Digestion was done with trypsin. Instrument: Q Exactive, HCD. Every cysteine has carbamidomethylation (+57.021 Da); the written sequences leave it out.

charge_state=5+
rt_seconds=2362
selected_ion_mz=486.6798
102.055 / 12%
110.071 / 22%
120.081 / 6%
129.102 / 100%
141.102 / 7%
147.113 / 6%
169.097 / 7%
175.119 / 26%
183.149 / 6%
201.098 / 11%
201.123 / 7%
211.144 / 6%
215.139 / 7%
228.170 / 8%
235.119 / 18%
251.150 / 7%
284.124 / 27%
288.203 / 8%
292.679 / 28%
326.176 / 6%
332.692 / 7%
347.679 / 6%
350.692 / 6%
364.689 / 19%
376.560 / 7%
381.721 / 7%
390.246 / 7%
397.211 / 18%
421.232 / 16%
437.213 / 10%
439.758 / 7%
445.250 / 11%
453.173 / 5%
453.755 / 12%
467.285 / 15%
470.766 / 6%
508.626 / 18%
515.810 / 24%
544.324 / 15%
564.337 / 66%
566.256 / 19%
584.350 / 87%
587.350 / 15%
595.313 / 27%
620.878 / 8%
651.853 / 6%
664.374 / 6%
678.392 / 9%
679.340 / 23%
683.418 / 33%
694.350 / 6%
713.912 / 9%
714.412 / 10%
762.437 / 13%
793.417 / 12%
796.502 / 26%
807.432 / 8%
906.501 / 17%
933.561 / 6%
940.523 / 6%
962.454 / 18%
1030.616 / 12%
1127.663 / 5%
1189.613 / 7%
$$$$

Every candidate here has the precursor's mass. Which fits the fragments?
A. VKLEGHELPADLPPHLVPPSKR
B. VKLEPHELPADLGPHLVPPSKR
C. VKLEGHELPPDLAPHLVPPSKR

Selected: A, VKLEGHELPADLPPHLVPPSKR. Matched b and y fragment ions: 28 for A, 12 for B and 20 for C.

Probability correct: 98%
Assignments:
immonium E: 102.055
immonium H: 110.071
internal PA-CO: 141.102
internal PA: 169.097
y1: 175.119
b2-NH3: 211.144
b2: 228.170
internal PH: 235.119
internal HL: 251.150
internal PAD: 284.124
y5++: 292.679
b6++: 332.692
y10+++: 376.560
y3: 390.246
b7++: 397.211
internal LEGH: 437.213
internal EGHE: 453.173
b8++: 453.755
y8++: 467.285
y14+++: 508.626
y9++: 515.810
internal PPHLV: 544.324
y10++: 564.337
y5: 584.350
b11++: 595.313
y11++: 620.878
b12++: 651.853
b6: 664.374
y12++: 678.392
y6: 683.418
y13++: 713.912
y13++ 13C: 714.412
y14++: 762.437
b7: 793.417
y7: 796.502
b8: 906.501
y8: 933.561
y9: 1030.616
y10: 1127.663
b11: 1189.613